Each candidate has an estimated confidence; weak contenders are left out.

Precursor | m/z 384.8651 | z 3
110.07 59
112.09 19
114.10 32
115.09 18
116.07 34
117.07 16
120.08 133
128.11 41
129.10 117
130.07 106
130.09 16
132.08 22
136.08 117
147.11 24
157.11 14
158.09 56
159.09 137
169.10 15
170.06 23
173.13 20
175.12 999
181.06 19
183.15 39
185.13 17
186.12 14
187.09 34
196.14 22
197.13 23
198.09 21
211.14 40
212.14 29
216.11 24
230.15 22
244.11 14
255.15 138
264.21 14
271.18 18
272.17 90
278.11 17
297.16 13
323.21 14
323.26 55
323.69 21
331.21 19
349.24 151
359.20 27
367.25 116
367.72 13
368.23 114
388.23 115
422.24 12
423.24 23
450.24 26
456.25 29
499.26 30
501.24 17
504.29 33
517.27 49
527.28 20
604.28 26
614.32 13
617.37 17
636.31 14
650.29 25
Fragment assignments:
- 112.09: Imm-R-17
- 136.08: Imm-Y
- 157.11: y1-18
- 158.09: y1-17
- 159.09: Imm-W
- 169.10: b2-17
- 175.12: y1
- 186.12: b2
- 331.21: y3
- 388.23: y4
- 422.24: a4
- 450.24: b4
- 499.26: y5-18
- 517.27: y5
- 636.31: b5
ID: KGTYWEGGVR (prob. 0.99)
Modified residues: none; Chemical formula: C52H77N15O15; Matched intensity: 45%; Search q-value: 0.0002; Protein: Arylsulfatase I (ARSI, Q5FYB1); Residues: 315-324; Neutral mass: 1151.573 Da; Stretches of unproven order: K1-G2, T3-Y4, G8-V9

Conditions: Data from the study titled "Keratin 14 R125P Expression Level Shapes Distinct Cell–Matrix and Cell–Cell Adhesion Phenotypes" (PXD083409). Sample organism: Homo sapiens. Sample details: material: integrin adhesion complexes from keratinocytes; time: 72 h culture; extract: DTBP-crosslinked integrin adhesion complex isolation, in-gel trypsin digestion. The proteins had been digested by trypsin. Acquisition was done on Q Exactive HF.